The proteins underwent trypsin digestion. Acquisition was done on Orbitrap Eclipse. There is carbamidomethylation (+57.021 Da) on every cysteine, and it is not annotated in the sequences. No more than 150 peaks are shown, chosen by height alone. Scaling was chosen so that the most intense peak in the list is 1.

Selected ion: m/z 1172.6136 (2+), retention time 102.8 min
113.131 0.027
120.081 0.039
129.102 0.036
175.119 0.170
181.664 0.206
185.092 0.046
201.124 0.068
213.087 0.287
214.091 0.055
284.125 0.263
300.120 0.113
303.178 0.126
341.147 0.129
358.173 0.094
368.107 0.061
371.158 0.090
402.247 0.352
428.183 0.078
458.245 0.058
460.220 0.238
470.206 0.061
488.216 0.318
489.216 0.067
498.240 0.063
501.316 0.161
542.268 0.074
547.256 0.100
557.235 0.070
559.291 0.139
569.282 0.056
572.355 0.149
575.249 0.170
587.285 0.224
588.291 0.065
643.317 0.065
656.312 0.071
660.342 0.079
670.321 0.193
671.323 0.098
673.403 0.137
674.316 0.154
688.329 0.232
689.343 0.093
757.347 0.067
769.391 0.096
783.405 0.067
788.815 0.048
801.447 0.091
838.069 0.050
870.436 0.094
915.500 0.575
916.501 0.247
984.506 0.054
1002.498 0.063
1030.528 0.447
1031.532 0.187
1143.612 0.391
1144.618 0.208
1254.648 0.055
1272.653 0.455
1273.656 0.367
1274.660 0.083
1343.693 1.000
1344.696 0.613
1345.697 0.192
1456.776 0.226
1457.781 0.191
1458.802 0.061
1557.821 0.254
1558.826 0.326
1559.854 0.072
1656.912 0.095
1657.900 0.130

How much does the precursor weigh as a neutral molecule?
2343.213 Da, from (m/z − 1.00728) × 2.

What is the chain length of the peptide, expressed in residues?
22 amino acid residues.

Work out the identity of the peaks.
175.119 y1, 303.178 y2, 402.247 y3, 501.316 y4, 572.355 y5, 673.403 y6, 915.500 y8, 1030.528 y9, 1143.612 y10, 1272.653 y11, 1343.693 y12, 1456.776 y13, 1557.821 y14, 1656.912 y15, 201.124 b2, 688.329 b7, 1254.648 y11-18, 670.321 b7-18, 769.391 b8-18, 870.436 b9-18, 185.092 internal SP, 213.087 internal PD, 284.125 internal PDA, 300.120 internal SPD, 341.147 internal PDAG, 371.158 internal SPDA, 488.216 internal PDAGF, 587.285 internal PDAGFV, 120.081 imm F, 214.091 internal PD isotope, 489.216 internal PDAGF isotope, 588.291 internal PDAGFV isotope, 671.323 b7-18 isotope, 916.501 y8 isotope, 1031.532 y9 isotope, 1144.618 y10 isotope, 1273.656 y11 isotope, 1274.660 y11 2nd isotope, 1344.696 y12 isotope, 1345.697 y12 2nd isotope, 1457.781 y13 isotope, 1558.826 y14 isotope

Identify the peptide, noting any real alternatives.
ISPDAGFVTLAEIDNQTAVVQR - 99%

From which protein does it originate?
Uncharacterized protein (Rv2342, P95238), residues 54 to 75.

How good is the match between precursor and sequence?
The calculated m/z is 1172.6108, so the error is +2.4 ppm.

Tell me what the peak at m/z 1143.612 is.
At m/z 1143.612 the ion is y10, which denotes the last 10 residues (IDNQTAVVQR), charge 1+.